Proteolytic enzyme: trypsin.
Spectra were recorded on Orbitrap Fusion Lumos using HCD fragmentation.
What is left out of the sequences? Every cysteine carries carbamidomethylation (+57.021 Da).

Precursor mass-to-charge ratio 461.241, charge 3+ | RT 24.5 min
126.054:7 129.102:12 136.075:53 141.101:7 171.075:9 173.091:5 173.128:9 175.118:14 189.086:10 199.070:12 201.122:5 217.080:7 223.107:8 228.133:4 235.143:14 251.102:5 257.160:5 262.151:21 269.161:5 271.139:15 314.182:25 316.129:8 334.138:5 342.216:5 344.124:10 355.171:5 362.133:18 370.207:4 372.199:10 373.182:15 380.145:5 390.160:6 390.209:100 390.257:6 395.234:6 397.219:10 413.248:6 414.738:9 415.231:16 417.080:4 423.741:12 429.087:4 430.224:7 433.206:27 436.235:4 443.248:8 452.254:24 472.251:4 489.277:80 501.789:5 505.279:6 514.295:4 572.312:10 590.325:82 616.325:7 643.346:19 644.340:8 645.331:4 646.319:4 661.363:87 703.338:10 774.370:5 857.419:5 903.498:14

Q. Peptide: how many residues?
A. A total of 11 residues.

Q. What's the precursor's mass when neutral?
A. The expression (m/z − 1.00728) × 3 evaluates to 1380.701 Da.

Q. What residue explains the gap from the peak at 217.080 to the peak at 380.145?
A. A residue mass of 163.063, that of tyrosine (Y), matches the observed gap of 163.065.

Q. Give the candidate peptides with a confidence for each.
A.
1. ESYVK(+114.04)ATVQSR 0.99

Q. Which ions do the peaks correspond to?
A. y1 at 175.12, y2 at 262.15, y3 at 390.21, y4 at 489.28, y5 at 590.33, y6 at 661.36, y7 at 903.50, y7²⁺ at 452.25, y8²⁺ at 501.79, b2 at 217.08, b3 at 380.15, y3-H2O at 372.20, y3-NH3 at 373.18, y4-NH3 at 472.25, y5-H2O at 572.31, y6-H2O at 643.35, y6-NH3 at 644.34, y7-H2O²⁺ at 443.25, b2-H2O at 199.07, b3-H2O at 362.13, b5-H2O at 703.34, b6-H2O at 774.37, a2 at 189.09, int(AT) at 173.09, int(TV-CO) at 173.13, int(TV) at 201.12, int(SY-CO) at 223.11, int(VQ) at 228.13, int(SY) at 251.10, int(K(+114.04)A) at 314.18, int(VK(+114.04)) at 342.22, int(K(+114.04)AT-H2O) at 397.22, int(VK(+114.04)A) at 413.25, int(K(+114.04)AT) at 415.23, int(YVK(+114.04)) at 505.28, int(VK(+114.04)AT) at 514.30, immonium Y at 136.08

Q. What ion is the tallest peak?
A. What appears at m/z 390.209 is y3, namely the last 3 residues (QSR), charge 1+.

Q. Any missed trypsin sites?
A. No, none.

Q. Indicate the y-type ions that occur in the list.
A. y1, y2, y3, y4, y5, y6, y7 and y8.